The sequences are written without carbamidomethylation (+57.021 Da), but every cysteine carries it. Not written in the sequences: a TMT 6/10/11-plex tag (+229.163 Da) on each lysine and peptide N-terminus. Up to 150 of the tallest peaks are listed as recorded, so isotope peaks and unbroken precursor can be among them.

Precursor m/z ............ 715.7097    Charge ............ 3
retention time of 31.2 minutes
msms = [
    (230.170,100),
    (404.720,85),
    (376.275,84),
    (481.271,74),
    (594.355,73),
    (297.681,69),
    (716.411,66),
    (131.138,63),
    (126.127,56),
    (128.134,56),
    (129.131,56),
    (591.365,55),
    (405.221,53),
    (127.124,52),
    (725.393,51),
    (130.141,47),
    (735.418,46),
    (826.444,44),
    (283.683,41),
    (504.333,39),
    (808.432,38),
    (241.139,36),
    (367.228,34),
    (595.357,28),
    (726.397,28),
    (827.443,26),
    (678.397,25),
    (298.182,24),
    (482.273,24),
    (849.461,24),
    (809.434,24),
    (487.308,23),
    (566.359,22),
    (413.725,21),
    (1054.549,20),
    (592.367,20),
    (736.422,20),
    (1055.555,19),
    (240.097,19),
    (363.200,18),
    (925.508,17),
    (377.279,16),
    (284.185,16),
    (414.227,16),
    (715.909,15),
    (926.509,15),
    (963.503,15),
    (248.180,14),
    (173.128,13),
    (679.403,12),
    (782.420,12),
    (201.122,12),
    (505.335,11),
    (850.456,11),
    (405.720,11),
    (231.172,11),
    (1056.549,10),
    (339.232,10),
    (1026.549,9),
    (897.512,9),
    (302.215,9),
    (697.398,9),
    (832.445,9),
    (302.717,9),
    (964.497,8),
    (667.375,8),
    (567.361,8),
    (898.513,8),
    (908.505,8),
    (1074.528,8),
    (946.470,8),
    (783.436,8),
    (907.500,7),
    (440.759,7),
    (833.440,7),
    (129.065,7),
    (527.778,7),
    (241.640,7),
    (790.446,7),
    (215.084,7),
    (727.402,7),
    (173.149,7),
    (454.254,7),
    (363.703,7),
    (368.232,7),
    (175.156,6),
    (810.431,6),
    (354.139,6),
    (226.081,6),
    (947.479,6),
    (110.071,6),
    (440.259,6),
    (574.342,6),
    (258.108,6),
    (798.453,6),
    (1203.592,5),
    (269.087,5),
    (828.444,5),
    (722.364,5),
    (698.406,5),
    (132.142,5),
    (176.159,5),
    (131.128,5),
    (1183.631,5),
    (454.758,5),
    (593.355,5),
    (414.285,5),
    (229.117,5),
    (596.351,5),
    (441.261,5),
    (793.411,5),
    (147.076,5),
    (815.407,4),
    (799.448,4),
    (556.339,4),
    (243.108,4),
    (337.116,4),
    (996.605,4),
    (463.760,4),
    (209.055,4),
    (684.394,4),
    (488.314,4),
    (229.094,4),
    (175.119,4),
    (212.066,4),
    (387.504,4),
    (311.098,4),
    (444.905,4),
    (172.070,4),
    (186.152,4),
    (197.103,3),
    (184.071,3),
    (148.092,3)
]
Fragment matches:
mz,ion
376.275,y1 +K
504.333,y2 +Q
591.365,y3 +S
678.397,y4 +S
735.418,y5 +G
849.461,y6 +N
963.503,y7 +N
367.228,b1 +H
481.271,b2 +N
241.139,b2++
594.355,b3 +L
297.681,b3++
725.393,b4 +M
363.200,b4++
826.444,b5 +T
413.725,b5++
925.508,b6 +V
1054.549,b7 +E
527.778,b7++
487.308,y2-NH3
574.342,y3-NH3
946.470,y7-NH3
1074.528,y8-NH3
808.432,b5-H2O
404.720,b5-H2O++
907.500,b6-H2O
454.254,b6-H2O++
339.232,a1
566.359,a3
697.398,a4
897.512,a6
172.070,int NG
173.128,int TV-CO
201.122,int TV
229.094,int NN
229.117,int VE
240.097,int EQ-H2O
243.108,int QN
258.108,int EQ
110.071,immonium H
230.170,whole tag
126.127,tag reporter
127.124,tag reporter
128.134,tag reporter
129.131,tag reporter
130.141,tag reporter
131.138,tag reporter
132.142,tag reporter isotope
231.172,whole tag isotope
241.640,b2++ isotope
298.182,b3++ isotope
363.703,b4++ isotope
368.232,b1 isotope
377.279,y1 isotope
405.221,b5-H2O++ isotope
405.720,b5-H2O++ 2nd isotope
414.227,b5++ isotope
454.758,b6-H2O++ isotope
482.273,b2 isotope
488.314,y2-NH3 isotope
505.335,y2 isotope
567.361,a3 isotope
592.367,y3 isotope
595.357,b3 isotope
679.403,y4 isotope
698.406,a4 isotope
726.397,b4 isotope
727.402,b4 2nd isotope
736.422,y5 isotope
809.434,b5-H2O isotope
810.431,b5-H2O 2nd isotope
827.443,b5 isotope
828.444,b5 2nd isotope
898.513,a6 isotope
908.505,b6-H2O isotope
926.509,b6 isotope
947.479,y7-NH3 isotope
1055.555,b7 isotope
1056.549,b7 2nd isotope
Shortlist:
#1 HNLMTVEQNNGSSQK (0.99)
Mods: only the fixed ones; Calculated mass: 2144.1050 Da; Error: +1.1 ppm; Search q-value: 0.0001; Measured neutral mass: 2144.107 Da; Residues whose order the peaks leave open: none

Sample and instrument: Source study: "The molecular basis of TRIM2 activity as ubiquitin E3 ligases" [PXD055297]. Species in the dataset: Homo sapiens and Mus musculus. Conditions of this sample: method: TMT isobaric labelling, high pH reversed-phase fractionation, nanoLC-MS/MS DDA; fraction: fraction 11. The proteins had been digested by trypsin. The experiment used HCD for fragmentation.